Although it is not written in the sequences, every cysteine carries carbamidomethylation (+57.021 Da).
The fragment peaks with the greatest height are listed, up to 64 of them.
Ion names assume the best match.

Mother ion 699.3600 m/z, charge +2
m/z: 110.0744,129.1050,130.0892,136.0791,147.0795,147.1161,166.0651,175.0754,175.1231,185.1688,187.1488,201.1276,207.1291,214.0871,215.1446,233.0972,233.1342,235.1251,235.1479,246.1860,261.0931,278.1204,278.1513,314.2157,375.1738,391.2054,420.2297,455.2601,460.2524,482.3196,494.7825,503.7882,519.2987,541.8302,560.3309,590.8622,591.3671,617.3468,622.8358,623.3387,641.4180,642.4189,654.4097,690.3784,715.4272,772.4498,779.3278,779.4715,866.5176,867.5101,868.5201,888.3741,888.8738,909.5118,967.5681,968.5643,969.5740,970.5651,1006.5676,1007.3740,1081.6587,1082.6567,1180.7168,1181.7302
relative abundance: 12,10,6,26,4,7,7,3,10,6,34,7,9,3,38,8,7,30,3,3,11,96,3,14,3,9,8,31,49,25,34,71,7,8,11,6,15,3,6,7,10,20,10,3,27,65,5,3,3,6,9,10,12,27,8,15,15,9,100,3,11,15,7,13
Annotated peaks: b3 at 391.21 | y5 at 519.30 | y12^2 at 617.35
Potential peptides: {"YNIPHGPVVGSTR with an M+1 precursor": 0.65, "YN[+0.9840]IPHGPVVGSTR": 0.25}
Species: Homo sapiens

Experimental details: The sample analysed here came from Homo sapiens. Digestion enzyme: trypsin. Ion dissociation was performed by HCD.